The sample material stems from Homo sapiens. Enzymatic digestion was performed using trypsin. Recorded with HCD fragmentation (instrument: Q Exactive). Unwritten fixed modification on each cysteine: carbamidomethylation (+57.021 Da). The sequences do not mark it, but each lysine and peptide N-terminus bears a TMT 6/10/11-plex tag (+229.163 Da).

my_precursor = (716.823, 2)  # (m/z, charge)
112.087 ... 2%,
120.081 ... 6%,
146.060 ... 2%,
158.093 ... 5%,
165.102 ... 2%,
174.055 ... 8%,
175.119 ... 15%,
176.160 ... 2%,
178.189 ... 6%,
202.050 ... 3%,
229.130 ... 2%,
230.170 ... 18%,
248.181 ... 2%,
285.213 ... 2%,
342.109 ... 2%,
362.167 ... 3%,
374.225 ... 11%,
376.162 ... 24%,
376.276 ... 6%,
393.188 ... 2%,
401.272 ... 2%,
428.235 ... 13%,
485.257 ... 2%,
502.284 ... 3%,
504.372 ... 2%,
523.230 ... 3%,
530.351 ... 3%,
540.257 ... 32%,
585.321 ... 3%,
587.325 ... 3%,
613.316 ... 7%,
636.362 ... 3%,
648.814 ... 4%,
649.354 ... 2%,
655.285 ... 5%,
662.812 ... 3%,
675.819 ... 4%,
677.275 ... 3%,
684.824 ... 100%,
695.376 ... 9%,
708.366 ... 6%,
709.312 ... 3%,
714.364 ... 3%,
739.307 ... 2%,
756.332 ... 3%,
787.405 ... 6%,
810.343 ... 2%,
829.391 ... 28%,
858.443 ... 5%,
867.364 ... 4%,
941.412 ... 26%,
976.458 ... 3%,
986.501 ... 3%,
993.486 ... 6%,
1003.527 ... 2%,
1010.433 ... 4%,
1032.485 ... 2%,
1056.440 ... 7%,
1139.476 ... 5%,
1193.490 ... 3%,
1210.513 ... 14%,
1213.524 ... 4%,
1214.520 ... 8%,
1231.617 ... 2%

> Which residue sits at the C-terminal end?
The residue is arginine (R).

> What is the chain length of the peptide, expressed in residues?
It contains 9 residues.

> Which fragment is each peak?
  175.119 y1 +R
  393.188 y2 +W[Dioxidation]
  540.257 y3 +F
  655.285 y4 +D
  756.332 y5 +T
  941.412 y7 +GQ
  1056.440 y8 +D
  158.093 y1-NH3
  376.162 y2-NH3
  523.230 y3-NH3
  739.307 y5-NH3
  867.364 y6-NH3
  428.235 b2-CH4SO
  485.257 b3-CH4SO
  613.316 b4-CH4SO
  714.364 b5-CH4SO
  829.391 b6-CH4SO
  976.458 b7-CH4SO
  684.824 p-CH4SO^2
  112.087 imm. R-NH3
  120.081 imm. F
  230.170 intact tag

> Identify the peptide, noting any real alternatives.
M[Oxidation]DGQTDFW[Dioxidation]R - probable

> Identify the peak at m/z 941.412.
You are looking at y7 at m/z 941.412, which corresponds to the last 7 residues (GQTDFWR), charge 1+.

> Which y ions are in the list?
y1, y2, y3, y4, y5, y7 and y8.

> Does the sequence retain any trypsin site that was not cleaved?
Missed sites: 0.

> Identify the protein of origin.
Tenascin-X (TNXB, P22105), residues 4076 to 4084.